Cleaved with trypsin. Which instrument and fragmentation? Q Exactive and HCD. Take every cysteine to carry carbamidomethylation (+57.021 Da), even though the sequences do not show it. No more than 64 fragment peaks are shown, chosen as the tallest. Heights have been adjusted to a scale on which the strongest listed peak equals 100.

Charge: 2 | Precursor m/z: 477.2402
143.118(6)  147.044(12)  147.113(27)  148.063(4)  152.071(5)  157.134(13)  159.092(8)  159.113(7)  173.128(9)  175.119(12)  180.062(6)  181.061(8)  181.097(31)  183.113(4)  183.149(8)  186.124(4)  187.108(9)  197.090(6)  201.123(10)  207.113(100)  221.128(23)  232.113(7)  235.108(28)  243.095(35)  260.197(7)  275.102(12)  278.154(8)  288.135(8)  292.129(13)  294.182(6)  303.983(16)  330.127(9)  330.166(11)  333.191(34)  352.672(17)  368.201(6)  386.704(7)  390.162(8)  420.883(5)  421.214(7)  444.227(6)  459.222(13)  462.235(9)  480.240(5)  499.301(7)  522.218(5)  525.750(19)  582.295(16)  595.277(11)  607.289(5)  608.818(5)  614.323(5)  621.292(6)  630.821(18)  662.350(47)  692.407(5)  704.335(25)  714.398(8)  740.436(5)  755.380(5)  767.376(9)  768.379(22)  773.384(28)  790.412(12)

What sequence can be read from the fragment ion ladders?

Charge 2+ and m/z 477.2402 put the neutral mass of the precursor at 952.466 Da.

Series: y; read from: C-terminus; start: water plus a proton (19.018):
y1 147.113: +128.095 = K
y2 333.191: +186.078 = W
y3 462.235: +129.044 = E
y5 662.350: +200.115 = a gap that may be L/I + S, or T + V (this step gives no order)
y6 790.412: +128.062 = Q
From the final y ion to the whole peptide (MH+): 163.06 = Y

The b ladder begins at 1.007 (a proton) and is read from the N-terminus:
b2 292.129: +291.122 = a gap that may be Q + Y (this step gives no order)
b(n) 621.292: +329.163 = a gap, not read here
The gap from the last b ion to the whole peptide (MH+, less water) is 314.17, which corresponds to a gap that may be K + W (this step gives no order)

These singly charged ions give only part of the sequence: YQ(200.115 Da)EWK.

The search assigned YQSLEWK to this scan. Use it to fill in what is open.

SL weighs 200.116, for the gap of 200.115.
The peptide's calculated mass is 952.465 Da.

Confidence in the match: 99%
Peak assignments:
y1	147.11
imm. W	159.09
b2-NH3	275.10
b2	292.13
SLE internal	330.17
y2	333.19
y6-H2O++	386.70
y3-H2O	444.23
y3	462.24
b5	621.29
y5	662.35
y6-NH3	773.38
y6	790.41